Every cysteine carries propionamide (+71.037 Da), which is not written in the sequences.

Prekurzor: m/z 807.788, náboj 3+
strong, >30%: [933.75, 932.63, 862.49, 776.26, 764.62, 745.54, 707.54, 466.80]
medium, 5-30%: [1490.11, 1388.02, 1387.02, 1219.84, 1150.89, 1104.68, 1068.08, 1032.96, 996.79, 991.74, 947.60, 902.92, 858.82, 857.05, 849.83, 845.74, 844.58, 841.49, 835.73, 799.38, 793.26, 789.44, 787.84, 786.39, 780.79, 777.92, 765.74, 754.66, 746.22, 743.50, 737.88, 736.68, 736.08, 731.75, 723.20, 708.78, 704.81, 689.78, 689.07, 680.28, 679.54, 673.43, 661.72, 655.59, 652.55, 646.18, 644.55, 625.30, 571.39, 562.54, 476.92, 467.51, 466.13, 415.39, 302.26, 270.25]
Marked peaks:
707.54 y6
764.62 y7
835.73 y8
932.63 y9
746.22 y14^2
689.07 b13^2
1490.11 b14
745.54 b14^2
270.25 y2-18
736.68 b14-18^2
466.80 b9^2 or y9^2
765.74 y7 M+1
933.75 y9 M+1
Proposed peptide: SPPKVPIVIQDDSLPAGPPPQIR
Reliability: fairly high, 90%
Mods: none
Chemical formula: C110H181N29O32
Theoretical neutral mass: 2420.3427 Da
Share of listed intensity explained: 40%
Protein match: SUZ RNA-binding domain-containing (SZRD1, Q7Z422)
Protein positions: 39-61
Protein's organism: Homo sapiens
Measured neutral mass: 2420.342 Da
Stretches of unproven order: S1-I9, Q10-S13, P18-R23

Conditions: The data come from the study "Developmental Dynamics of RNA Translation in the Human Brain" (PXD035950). Organism: Homo sapiens. Sample conditions: material: neurons. Proteolysis was carried out with trypsin. The mass spectrometer used was LTQ Orbitrap Velos, with CID as the fragmentation method. Fragment masses are of low resolution, good to about 0.5 m/z.